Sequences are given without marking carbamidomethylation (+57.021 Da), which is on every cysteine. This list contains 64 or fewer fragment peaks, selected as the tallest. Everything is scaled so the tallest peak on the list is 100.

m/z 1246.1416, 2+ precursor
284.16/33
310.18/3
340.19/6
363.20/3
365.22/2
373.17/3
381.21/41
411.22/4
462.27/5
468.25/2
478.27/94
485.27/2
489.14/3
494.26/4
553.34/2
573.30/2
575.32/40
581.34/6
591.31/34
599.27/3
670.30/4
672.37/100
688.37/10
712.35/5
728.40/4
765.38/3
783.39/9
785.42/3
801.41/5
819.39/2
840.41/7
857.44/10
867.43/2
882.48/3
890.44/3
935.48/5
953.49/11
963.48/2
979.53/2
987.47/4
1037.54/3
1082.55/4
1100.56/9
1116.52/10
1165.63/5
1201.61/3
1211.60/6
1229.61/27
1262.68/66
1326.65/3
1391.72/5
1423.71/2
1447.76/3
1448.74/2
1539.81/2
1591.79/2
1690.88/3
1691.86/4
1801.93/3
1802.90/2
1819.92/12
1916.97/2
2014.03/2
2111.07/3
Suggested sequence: GSDIPELAGLFEPPPAVEPPPPPPA
Posterior probability: 99%
Modifications: none
Elemental formula: C117H175N25O35
Monoisotopic mass: 2490.2682 Da
Intensity explained: 86%
Backbone bonds with an ion: 17 of 24
Taxon: Myxococcus xanthus
Specificity: one end was not made by the enzyme
Fragment matches:
284.16 → y(3)
340.19 → internal-IPE
363.20 → y(4)-H2O
365.22 → internal-PPAV
373.17 → b(4)
381.21 → y(4)
411.22 → internal-PELA
462.27 → internal-PPPAV
468.25 → internal-PELAG
478.27 → y(5)
494.26 → internal-PPAVE
575.32 → y(6)
591.31 → internal-PPPAVE
599.27 → b(6)
672.37 → y(7)
712.35 → b(7)
765.38 → b(8)-H2O
783.39 → b(8)
801.41 → y(8)
840.41 → b(9)
882.48 → y(9)-H2O
935.48 → b(10)-H2O
953.49 → b(10)
1082.55 → b(11)-H2O
1100.56 → b(11)
1165.63 → y(12)
1201.61 → a(12)
1211.60 → b(12)-H2O
1229.61 → b(12)
1262.68 → y(13)
1326.65 → b(13)
1391.72 → y(14)
1423.71 → b(14)
1591.79 → b(16)
1690.88 → b(17)
1819.92 → b(18)
1916.97 → b(19)
2014.03 → b(20)
2111.07 → b(21)

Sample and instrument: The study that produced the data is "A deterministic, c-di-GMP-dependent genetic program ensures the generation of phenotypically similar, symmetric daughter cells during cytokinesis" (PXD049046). The sample was obtained from Myxococcus xanthus. Recorded for this sample: material: cells; treatment: biotin 100 µM and cephalexin 35 µg/ml; time: 4 h; medium: 1% CTT liquid medium; extract: streptavidin enrichment of biotinylated proteins, on-bead tryptic digest. Digestion of the proteins employed trypsin. Tandem mass spectra were obtained on Orbitrap Exploris 480 by means of HCD fragmentation.